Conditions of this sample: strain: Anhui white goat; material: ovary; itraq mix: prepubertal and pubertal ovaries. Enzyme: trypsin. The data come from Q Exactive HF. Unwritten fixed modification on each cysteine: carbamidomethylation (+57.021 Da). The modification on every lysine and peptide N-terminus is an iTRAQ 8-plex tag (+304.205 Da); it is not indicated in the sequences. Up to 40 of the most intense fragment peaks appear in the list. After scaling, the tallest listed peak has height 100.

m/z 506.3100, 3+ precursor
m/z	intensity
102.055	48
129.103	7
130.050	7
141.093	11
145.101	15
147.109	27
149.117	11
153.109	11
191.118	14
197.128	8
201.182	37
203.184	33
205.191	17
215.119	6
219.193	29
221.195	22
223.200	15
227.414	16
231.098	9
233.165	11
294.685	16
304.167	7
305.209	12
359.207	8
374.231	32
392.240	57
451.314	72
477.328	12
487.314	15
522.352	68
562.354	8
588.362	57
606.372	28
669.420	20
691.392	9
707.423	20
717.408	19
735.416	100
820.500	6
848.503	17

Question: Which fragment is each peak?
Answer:
102.055  imm(E)
231.098  int(TE)
305.209  cleaved tag
392.240  b1
451.314  y1
477.328  a2
487.314  b2-H2O
522.352  y2
588.362  b3-H2O
606.372  b3
669.420  y3
707.423  a4
717.408  b4-H2O
735.416  b4
820.500  a5
848.503  b5

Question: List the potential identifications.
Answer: SLTELFAK, firm, 99%